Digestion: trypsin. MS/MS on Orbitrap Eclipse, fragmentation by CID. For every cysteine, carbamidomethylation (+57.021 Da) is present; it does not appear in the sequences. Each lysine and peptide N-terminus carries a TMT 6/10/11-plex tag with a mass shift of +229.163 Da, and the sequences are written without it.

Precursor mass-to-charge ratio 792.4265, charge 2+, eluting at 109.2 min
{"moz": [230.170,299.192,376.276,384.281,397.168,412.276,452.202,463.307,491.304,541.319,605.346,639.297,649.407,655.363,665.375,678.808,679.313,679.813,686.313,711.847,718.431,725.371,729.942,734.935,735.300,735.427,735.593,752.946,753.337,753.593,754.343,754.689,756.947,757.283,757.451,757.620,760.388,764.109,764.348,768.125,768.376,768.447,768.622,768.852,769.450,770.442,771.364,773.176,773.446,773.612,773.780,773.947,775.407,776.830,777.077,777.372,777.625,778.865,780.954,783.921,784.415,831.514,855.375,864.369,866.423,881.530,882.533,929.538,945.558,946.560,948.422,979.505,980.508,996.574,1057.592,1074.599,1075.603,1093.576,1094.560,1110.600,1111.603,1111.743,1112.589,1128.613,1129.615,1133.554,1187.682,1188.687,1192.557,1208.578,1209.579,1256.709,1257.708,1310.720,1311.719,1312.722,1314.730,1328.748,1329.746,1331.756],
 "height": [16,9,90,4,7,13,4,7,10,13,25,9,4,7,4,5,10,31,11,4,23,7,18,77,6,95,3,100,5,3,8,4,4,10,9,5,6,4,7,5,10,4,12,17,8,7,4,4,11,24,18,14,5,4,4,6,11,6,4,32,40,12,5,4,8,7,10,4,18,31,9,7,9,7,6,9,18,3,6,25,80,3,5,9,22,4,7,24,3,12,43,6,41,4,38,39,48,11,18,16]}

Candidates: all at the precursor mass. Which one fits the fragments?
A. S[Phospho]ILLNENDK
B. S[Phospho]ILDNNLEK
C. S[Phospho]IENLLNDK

Answer: C
b and y ions matched to peaks: 8 for A, 5 for B and 14 for C.

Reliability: 99%
Labelled peaks: intact tag 230.170 | y1 376.276 | b1 397.168 | b2-H3PO4 412.276 | y2 491.304 | b3-H3PO4 541.319 | y3 605.346 | b3 639.297 | b4-H3PO4 655.363 | y4 718.431 | b4 753.337 | b5-H3PO4 768.447 | y5 831.514 | b5 866.423 | b6-H3PO4 881.530 | y6 945.558 | b6 979.505 | y7 1074.599 | b8-H3PO4 1110.600 | y8 1187.682 | b8 1208.578